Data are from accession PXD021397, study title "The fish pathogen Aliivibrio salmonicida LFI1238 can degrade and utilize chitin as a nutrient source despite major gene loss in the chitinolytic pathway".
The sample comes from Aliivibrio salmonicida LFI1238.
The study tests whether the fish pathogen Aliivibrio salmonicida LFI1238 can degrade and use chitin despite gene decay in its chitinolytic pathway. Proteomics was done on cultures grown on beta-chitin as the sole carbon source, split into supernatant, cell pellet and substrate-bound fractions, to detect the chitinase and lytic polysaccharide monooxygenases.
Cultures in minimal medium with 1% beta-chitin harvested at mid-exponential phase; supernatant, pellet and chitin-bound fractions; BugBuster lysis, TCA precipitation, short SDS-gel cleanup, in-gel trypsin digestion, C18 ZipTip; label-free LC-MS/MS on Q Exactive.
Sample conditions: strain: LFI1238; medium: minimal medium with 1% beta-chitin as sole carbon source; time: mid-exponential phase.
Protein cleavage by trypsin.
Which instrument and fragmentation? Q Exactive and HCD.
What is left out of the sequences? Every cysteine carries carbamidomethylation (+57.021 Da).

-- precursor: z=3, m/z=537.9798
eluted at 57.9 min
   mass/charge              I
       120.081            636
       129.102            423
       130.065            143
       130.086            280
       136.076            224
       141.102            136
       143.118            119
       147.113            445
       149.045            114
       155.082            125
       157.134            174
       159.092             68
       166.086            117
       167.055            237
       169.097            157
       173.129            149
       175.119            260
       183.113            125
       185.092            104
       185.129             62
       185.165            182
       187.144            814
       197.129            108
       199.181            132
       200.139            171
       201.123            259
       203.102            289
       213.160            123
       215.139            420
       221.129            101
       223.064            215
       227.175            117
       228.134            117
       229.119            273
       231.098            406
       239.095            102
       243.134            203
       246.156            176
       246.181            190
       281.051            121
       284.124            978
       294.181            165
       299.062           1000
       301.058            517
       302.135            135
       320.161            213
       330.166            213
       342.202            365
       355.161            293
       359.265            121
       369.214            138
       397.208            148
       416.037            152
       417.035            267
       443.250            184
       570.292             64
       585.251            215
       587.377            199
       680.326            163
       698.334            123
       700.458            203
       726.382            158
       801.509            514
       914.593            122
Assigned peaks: 129.102 = y1-18; 130.086 = y1-17; 147.113 = y1; 203.102 = a2; 231.098 = b2; 246.181 = y2; 284.124 = b3-18; 302.135 = b3; 330.166 = internal-TID; 342.202 = internal-DIL; 355.161 = internal-APAD; 359.265 = y3; 397.208 = internal-PADI; 443.250 = internal-DILT; 585.251 = b6; 587.377 = y5; 680.326 = b7-18; 698.334 = b7; 700.458 = y6; 801.509 = y7; 914.593 = y8
Peptide matches:
  TEAPADILTIDLLVK	firm
Modifications: none; Precursor mass error: +2.8 ppm; Explained intensity: 39%; Cleavages seen: 10 of 14; Source protein: Acetyltransferase (VSAL_I0608, B6ENF2); Protein's organism: Aliivibrio salmonicida; Measured neutral mass: 1610.918 Da; Order not shown by the fragments: T1-E2, P4-D6, D11-L12